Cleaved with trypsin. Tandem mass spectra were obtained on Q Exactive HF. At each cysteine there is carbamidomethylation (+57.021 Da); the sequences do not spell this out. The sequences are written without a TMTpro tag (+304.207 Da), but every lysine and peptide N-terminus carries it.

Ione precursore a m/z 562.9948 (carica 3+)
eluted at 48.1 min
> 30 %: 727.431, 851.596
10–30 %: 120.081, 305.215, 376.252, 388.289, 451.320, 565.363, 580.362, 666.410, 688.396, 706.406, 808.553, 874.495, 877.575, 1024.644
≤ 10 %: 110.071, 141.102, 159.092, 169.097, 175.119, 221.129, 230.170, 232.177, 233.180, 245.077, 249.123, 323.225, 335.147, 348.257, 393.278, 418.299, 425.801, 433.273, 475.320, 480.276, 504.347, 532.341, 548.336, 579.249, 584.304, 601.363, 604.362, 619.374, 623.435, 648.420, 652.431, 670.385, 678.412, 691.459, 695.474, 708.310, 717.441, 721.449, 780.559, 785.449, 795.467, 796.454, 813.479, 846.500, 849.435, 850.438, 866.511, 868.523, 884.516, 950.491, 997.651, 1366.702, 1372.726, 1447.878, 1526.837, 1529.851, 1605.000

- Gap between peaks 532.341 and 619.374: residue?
  The distance between the peaks is 87.033, which fits the residue mass of serine (S), 87.032.

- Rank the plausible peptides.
  QVSSPAFTNK 0.99

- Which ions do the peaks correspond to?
  451.320 = y1 +K, 565.363 = y2 +N, 666.410 = y3 +T, 813.479 = y4 +F, 884.516 = y5 +A, 433.273 = b1 +Q, 532.341 = b2 +V, 619.374 = b3 +S, 706.406 = b4 +S, 874.495 = b6 +PA, 548.336 = y2-NH3, 795.467 = y4-H2O, 796.454 = y4-NH3, 866.511 = y5-H2O, 601.363 = b3-H2O, 688.396 = b4-H2O, 785.449 = b5-H2O, 504.347 = a2, 678.412 = a4, 846.500 = a6, 120.081 = immonium F, 305.215 = tag ion

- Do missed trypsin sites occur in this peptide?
  It has none.

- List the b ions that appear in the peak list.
  b1, b2, b3, b4 and b6.